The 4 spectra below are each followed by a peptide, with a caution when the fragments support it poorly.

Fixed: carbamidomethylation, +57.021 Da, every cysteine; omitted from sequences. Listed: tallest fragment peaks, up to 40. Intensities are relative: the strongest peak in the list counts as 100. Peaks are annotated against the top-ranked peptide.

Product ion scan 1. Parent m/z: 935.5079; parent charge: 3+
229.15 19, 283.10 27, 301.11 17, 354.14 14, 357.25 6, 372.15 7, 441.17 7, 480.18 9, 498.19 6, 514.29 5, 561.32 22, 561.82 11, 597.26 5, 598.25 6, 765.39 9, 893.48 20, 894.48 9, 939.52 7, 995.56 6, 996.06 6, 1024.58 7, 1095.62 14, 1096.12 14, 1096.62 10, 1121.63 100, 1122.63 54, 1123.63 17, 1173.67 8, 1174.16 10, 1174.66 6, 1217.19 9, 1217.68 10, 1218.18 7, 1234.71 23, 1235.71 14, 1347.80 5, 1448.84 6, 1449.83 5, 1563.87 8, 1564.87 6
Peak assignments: no assignments
Best candidate: none found

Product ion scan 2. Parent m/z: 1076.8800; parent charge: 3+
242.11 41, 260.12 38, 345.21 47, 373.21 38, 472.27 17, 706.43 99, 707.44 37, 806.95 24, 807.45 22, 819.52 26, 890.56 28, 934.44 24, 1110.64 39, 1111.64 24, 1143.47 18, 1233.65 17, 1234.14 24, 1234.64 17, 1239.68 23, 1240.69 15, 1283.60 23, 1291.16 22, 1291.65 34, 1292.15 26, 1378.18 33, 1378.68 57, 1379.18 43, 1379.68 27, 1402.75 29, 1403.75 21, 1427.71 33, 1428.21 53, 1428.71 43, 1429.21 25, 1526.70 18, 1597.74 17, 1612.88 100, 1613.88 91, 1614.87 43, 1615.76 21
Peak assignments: no assignments
Best candidate: unidentified

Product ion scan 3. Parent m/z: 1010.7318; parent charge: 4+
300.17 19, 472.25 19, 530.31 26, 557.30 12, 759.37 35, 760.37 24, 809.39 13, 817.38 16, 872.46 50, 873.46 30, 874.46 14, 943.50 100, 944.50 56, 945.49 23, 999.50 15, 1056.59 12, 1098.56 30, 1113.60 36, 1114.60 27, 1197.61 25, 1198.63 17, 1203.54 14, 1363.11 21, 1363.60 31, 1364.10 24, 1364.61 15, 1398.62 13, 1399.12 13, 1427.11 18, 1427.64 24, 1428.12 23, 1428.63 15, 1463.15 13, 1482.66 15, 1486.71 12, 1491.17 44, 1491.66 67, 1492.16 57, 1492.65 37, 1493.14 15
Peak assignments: no assignments
Best candidate: none found

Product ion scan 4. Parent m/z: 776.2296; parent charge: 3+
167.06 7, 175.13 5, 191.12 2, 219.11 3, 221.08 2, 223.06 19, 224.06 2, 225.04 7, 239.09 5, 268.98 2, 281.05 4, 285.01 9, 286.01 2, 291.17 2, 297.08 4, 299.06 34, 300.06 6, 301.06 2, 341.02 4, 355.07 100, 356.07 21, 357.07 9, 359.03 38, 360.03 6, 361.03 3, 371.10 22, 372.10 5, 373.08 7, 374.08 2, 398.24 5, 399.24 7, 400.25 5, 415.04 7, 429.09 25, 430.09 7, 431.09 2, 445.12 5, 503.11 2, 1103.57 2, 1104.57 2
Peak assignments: no assignments
Best candidate: no confident match

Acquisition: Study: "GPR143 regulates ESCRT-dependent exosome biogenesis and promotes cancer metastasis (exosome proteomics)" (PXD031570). The sample comes from Homo sapiens. The mass spectrometer was Q Exactive. Expect fragment mass errors of up to 0.5 m/z.